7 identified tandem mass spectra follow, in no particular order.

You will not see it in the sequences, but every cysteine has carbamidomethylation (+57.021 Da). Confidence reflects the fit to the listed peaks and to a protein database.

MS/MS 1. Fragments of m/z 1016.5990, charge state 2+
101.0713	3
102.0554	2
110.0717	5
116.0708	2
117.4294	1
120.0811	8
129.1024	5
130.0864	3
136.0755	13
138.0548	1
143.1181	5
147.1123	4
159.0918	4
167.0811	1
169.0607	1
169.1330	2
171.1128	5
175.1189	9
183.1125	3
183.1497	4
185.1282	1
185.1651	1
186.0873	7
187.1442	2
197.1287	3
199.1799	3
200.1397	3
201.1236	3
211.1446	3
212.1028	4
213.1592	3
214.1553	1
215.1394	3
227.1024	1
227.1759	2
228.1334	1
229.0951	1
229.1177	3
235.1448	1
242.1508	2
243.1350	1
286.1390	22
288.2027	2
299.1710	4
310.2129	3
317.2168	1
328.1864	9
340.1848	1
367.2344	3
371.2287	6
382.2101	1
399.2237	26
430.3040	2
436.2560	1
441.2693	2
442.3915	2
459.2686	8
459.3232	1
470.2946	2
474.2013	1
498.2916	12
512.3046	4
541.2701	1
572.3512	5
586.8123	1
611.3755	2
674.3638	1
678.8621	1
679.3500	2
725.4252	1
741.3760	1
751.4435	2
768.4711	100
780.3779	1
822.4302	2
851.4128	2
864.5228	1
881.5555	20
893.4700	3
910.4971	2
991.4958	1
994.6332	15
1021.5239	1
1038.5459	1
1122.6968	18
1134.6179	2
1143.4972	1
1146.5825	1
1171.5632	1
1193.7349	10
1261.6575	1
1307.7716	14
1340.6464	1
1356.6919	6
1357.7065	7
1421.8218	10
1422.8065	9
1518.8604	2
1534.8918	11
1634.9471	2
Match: AVDLVLNNAQLIPVLGNLR - firm, 99%
Molecular formula: C91H158N26O26
Explained intensity: 74%
Assignments:
m/z 768.4711: y7
m/z 399.2237: b4
m/z 286.1390: b3
m/z 881.5555: y8
m/z 1122.6968: y10
m/z 994.6332: y9
m/z 1307.7716: y12
m/z 498.2916: b5
m/z 1534.8918: y14
m/z 1193.7349: y11
m/z 1421.8218: y13
m/z 175.1189: y1
m/z 328.1864: int VDL
m/z 459.2686: y4
m/z 186.0873: int NA
m/z 371.2287: a4
m/z 171.1128: b2
m/z 143.1181: a2
m/z 572.3512: y5
m/z 183.1497: int IP-28
m/z 229.1177: int DL
m/z 213.1592: int LV
m/z 211.1446: int IP
m/z 197.1287: int PV
m/z 201.1236: int DL-28
m/z 310.2129: int IPV
m/z 101.0713: Q immonium
m/z 893.4700: b9-17
m/z 200.1397: int LN-28
m/z 199.1799: int LI-28
m/z 367.2344: int PVLG
m/z 169.1330: int PV-28
m/z 470.2946: a5
m/z 1134.6179: b11-17
m/z 611.3755: b6
m/z 910.4971: b9
m/z 822.4302: b8-17
m/z 288.2027: y2
m/z 227.1759: int LI
m/z 751.4435: y7-17
m/z 242.1508: int QL
m/z 441.2693: int DLVL
m/z 1021.5239: b10-17
m/z 229.0951: int NN
m/z 214.1553: int QL-28
m/z 864.5228: y8-17
m/z 185.1651: int LV-28
m/z 725.4252: b7
m/z 228.1334: int LN

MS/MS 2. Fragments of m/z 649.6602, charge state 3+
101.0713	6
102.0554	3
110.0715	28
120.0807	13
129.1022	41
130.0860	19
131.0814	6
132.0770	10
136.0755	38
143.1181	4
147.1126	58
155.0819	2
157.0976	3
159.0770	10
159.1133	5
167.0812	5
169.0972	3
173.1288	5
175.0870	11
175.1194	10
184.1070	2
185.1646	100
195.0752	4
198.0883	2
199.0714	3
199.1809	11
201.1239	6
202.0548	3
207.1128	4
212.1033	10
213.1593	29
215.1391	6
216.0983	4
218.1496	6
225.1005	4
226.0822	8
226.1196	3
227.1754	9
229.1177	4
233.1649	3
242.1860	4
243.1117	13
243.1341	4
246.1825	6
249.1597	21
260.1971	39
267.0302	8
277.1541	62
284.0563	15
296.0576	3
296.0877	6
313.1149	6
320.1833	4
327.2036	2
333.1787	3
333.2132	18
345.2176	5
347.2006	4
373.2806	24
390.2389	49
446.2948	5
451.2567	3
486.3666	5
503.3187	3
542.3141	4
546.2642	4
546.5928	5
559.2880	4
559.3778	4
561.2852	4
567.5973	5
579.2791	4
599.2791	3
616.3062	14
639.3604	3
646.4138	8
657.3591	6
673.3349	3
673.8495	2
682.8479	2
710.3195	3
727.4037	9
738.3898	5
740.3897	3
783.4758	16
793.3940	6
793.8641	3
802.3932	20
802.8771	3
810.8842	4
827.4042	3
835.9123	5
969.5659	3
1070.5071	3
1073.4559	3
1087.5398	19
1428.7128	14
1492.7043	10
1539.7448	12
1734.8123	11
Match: IVNQM[Oxidation]M[Oxidation]DNSVHSLISVK - firm, 99%
Molecular formula: C81H139N23O28S2
Explained intensity: 38%
Assignments:
m/z 185.1646: a2
m/z 147.1126: y1
m/z 129.1022: y1-18
m/z 213.1593: b2
m/z 110.0715: H immonium
m/z 130.0860: y1-17
m/z 333.2132: y3
m/z 783.4758: y7
m/z 1428.7128: y13-64
m/z 1734.8123: y15
m/z 1492.7043: y13
m/z 646.4138: y6
m/z 215.1391: y4-17(2+)
m/z 246.1825: y2
m/z 101.0713: Q immonium
m/z 446.2948: y4
m/z 542.3141: y10(2+)
m/z 810.8842: y14(2+)
m/z 559.3778: y5
m/z 673.3349: y12(2+)
m/z 969.5659: y9
m/z 327.2036: b3

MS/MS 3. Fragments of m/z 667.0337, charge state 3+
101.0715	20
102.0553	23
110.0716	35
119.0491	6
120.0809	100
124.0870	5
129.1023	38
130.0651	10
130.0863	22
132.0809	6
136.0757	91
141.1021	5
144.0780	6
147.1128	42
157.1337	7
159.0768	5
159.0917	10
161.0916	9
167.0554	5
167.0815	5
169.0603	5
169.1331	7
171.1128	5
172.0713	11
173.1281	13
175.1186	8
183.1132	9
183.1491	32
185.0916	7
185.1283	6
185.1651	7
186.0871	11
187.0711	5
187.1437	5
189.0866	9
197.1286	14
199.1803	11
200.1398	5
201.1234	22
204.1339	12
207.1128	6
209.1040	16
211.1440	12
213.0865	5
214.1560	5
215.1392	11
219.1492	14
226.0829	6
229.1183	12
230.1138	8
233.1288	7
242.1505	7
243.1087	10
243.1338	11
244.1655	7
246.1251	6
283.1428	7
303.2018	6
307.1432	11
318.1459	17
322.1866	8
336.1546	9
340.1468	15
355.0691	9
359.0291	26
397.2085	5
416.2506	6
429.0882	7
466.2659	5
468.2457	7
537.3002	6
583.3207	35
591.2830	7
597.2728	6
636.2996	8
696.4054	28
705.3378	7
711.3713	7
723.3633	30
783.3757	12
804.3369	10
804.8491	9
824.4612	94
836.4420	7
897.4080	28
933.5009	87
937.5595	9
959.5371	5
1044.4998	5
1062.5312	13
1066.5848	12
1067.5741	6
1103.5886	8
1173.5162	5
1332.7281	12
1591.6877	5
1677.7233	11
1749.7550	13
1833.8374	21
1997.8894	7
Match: LRTPDLQIEPIGEAYVGK - firm, 98%
Molecular formula: C90H147N23O28
Explained intensity: 41%
Assignments:
m/z 824.4612: b7
m/z 136.0757: Y immonium
m/z 933.5009: y9
m/z 147.1128: y1
m/z 129.1023: y1-18
m/z 583.3207: b5
m/z 723.3633: y7
m/z 696.4054: b6
m/z 102.0553: E immonium
m/z 130.0863: y1-17
m/z 101.0715: Q immonium
m/z 1062.5312: y10
m/z 204.1339: y2
m/z 1066.5848: b9
m/z 937.5595: b8
m/z 468.2457: int QIEP
m/z 836.4420: y8
m/z 537.3002: y5
m/z 303.2018: y3
m/z 466.2659: y4
m/z 397.2085: int EPIG

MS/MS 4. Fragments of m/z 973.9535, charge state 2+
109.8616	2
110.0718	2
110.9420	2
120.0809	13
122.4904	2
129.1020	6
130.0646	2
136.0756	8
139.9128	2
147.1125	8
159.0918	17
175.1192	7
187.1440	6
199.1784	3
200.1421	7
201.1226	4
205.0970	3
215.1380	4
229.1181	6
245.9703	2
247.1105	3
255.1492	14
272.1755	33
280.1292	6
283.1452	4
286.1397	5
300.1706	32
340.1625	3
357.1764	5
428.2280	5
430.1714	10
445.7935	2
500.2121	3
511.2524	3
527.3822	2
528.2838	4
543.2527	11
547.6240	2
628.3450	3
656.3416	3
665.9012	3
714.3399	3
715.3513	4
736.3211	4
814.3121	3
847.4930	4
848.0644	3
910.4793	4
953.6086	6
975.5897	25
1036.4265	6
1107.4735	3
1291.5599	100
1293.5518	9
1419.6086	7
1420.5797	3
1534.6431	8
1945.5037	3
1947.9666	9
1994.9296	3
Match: WLLDGAPSAGQEEDETTK - good, 90%
Molecular formula: C83H127N21O33
Explained intensity: 53%
Assignments:
m/z 1291.5599: y12
m/z 272.1755: a2
m/z 300.1706: b2
m/z 159.0918: W immonium
m/z 1534.6431: y15
m/z 147.1125: y1
m/z 1419.6086: y14
m/z 129.1020: y1-18
m/z 1036.4265: y9
m/z 229.1181: int LD
m/z 357.1764: int LDGA
m/z 286.1397: int LDG
m/z 528.2838: b4
m/z 201.1226: int LD-28
m/z 628.3450: a6
m/z 1107.4735: y10
m/z 656.3416: b6

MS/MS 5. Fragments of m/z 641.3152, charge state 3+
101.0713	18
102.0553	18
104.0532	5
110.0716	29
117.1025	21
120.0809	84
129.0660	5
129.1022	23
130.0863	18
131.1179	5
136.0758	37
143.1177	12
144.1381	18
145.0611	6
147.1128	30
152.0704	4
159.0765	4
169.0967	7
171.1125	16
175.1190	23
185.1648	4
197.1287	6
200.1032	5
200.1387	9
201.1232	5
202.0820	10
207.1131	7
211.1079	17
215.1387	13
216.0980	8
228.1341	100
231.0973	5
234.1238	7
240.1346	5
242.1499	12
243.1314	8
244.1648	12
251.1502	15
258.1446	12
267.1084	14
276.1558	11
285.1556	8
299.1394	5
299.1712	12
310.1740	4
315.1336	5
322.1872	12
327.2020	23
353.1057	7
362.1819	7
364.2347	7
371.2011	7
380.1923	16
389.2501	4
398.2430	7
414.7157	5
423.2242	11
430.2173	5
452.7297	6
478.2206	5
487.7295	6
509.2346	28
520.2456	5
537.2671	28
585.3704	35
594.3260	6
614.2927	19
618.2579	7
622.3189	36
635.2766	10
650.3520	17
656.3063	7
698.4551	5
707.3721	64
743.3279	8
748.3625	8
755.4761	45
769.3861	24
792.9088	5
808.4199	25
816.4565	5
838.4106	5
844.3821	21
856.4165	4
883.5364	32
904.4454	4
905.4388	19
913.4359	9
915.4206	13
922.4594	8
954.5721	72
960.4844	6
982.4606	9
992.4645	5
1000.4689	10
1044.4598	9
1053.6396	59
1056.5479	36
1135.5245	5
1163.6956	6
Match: LEHELFSGSNTGINFEK - firm, 99%
Molecular formula: C85H128N22O29
Explained intensity: 39%
Assignments:
m/z 120.0809: F immonium
m/z 707.3721: y6
m/z 622.3189: b5
m/z 147.1128: y1
m/z 110.0716: H immonium
m/z 509.2346: b4
m/z 537.2671: y4
m/z 808.4199: y7
m/z 769.3861: b6
m/z 129.1022: y1-18
m/z 905.4388: y8-17
m/z 130.0863: y1-17
m/z 102.0553: E immonium
m/z 650.3520: y5
m/z 380.1923: b3
m/z 215.1387: a2
m/z 258.1446: y2-18
m/z 276.1558: y2
m/z 423.2242: y3
m/z 1000.4689: b9
m/z 913.4359: b8
m/z 982.4606: b9-18
m/z 922.4594: y8
m/z 285.1556: int GIN
m/z 243.1314: b2
m/z 362.1819: b3-18
m/z 452.7297: y8-18(2+)
m/z 594.3260: a5
m/z 520.2456: y4-17
m/z 838.4106: b7-18
m/z 1135.5245: y11-18
m/z 992.4645: y9-17
m/z 856.4165: b7
m/z 904.4454: y8-18

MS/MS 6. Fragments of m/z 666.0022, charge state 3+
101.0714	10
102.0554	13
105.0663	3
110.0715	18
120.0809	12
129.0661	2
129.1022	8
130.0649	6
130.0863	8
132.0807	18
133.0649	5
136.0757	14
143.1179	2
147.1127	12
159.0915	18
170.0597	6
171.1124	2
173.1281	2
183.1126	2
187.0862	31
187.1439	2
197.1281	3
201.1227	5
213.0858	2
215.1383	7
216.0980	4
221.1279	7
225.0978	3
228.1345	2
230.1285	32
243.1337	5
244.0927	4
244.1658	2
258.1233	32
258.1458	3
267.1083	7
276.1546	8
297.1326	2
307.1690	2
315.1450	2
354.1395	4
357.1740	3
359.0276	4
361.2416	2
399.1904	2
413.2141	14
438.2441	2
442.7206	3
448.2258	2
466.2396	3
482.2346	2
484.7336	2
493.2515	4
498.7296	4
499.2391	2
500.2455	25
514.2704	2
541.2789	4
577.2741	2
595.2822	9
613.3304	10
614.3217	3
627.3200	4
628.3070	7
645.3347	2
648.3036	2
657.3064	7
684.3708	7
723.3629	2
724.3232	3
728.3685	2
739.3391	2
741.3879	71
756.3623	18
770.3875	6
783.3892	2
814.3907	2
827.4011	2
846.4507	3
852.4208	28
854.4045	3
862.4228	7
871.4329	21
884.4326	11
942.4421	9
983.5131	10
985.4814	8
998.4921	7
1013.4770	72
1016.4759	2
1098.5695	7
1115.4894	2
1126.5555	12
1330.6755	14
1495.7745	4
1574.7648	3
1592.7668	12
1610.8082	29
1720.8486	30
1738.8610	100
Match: AWQDRINELEGALSHEK - firm, 99%
Molecular formula: C86H134N26O29
Explained intensity: 72%
Assignments:
m/z 1738.8610: y15
m/z 1013.4770: b8
m/z 741.3879: y7
m/z 258.1233: b2
m/z 230.1285: a2
m/z 1720.8486: b15
m/z 1610.8082: y14
m/z 852.4208: y8-18
m/z 500.2455: y4
m/z 159.0915: W immonium
m/z 110.0715: H immonium
m/z 413.2141: y3
m/z 102.0554: E immonium
m/z 1126.5555: b9
m/z 147.1127: y1
m/z 884.4326: b7
m/z 983.5131: y9
m/z 101.0714: Q immonium
m/z 613.3304: y5
m/z 129.1022: y1-18
m/z 130.0863: y1-17
m/z 276.1546: y2
m/z 985.4814: a8
m/z 998.4921: parent(2+)
m/z 628.3070: b10(2+)
m/z 267.1083: int HE
m/z 215.1383: int EL-28
m/z 657.3064: b5
m/z 1098.5695: a9
m/z 684.3708: y6
m/z 770.3875: b6
m/z 243.1337: int EL
m/z 201.1227: int LS
m/z 216.0980: int QD-28
m/z 244.0927: int QD
m/z 1495.7745: y13
m/z 354.1395: int SHE
m/z 498.7296: b8-17(2+)
m/z 225.0978: int SH
m/z 357.1740: int INE
m/z 442.7206: b7(2+)
m/z 258.1458: y2-18
m/z 315.1450: int WQ
m/z 228.1345: int IN
m/z 129.0661: int GA
m/z 307.1690: y5(2+)
m/z 173.1281: int LS-28
m/z 183.1126: int LS-18
m/z 783.3892: b14-18(2+)
m/z 648.3036: b11-17(2+)
m/z 482.2346: y4-18

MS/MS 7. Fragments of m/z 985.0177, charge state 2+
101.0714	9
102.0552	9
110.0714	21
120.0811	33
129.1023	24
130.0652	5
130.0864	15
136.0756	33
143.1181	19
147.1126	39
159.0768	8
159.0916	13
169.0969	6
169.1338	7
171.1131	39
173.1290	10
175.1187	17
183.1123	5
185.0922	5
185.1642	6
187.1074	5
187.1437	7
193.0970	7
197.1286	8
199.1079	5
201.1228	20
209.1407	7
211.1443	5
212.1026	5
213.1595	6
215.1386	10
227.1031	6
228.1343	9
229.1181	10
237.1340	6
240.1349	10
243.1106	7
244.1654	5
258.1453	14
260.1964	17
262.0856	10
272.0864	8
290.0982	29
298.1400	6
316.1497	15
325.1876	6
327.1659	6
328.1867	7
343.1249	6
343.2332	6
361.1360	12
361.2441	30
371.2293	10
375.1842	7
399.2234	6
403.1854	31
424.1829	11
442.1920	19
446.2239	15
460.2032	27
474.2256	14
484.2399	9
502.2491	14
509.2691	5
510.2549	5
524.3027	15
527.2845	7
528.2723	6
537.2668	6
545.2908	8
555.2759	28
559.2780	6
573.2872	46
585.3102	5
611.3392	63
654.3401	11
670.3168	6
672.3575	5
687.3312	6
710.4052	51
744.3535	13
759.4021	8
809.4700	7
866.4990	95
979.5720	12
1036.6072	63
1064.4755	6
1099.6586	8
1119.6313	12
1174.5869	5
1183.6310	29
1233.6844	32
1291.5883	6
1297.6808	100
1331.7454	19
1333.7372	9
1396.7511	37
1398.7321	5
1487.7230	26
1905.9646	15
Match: VASSDLVNM[Oxidation]GIGVVSYTLK - firm, 99%
Molecular formula: C86H145N21O29S
Explained intensity: 68%
Assignments:
m/z 1297.6808: y12
m/z 866.4990: y8
m/z 611.3392: y5
m/z 1036.6072: y10
m/z 710.4052: y6
m/z 573.2872: b6
m/z 171.1131: b2
m/z 147.1126: y1
m/z 1396.7511: y13
m/z 136.0756: Y immonium
m/z 1233.6844: y12-64
m/z 361.2441: y3
m/z 1183.6310: y11
m/z 290.0982: int SSD
m/z 555.2759: b6-18
m/z 460.2032: b5
m/z 129.1023: y1-18
m/z 201.1228: int DL-28
m/z 442.1920: b5-18
m/z 143.1181: a2
m/z 260.1964: y2
m/z 524.3027: y4
m/z 316.1497: int SDL
m/z 130.0864: y1-17
m/z 258.1453: b3
m/z 361.1360: int ASSD
m/z 979.5720: y9
m/z 654.3401: b7-18
m/z 240.1349: b3-18
m/z 215.1386: int TL
m/z 262.0856: int NM[Oxidation]
m/z 229.1181: int DL
m/z 228.1343: int GIG
m/z 545.2908: a6
m/z 197.1286: int TL-18
m/z 159.0768: int AS
m/z 272.0864: int SSD-18
m/z 187.1437: int TL-28
m/z 809.4700: y7
m/z 328.1867: int DLV
m/z 169.0969: int VS-18
m/z 343.2332: y3-18
m/z 213.1595: int LV
m/z 185.1642: int LV-28
m/z 327.1659: b4-18
m/z 298.1400: int SDL-18
m/z 187.1074: int VS
m/z 672.3575: b7

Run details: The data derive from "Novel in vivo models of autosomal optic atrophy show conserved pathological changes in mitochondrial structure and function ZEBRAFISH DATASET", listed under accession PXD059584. Organism of origin: Danio rerio. The study tests how loss of Opa1, the gene behind autosomal optic atrophy, affects mitochondrial proteins in vivo, using zebrafish opa1 crispant larvae. Heads of opa1 crispant and buffer-injected control larvae at about 123 hours post fertilisation were compared by label-free proteomics. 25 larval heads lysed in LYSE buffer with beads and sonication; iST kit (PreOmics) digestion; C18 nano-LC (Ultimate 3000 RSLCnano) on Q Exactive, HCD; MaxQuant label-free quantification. Sample details: material: larval heads. Digest: trypsin. Acquired on Q Exactive. The software merged each recognised isotope cluster into one peak at charge 1.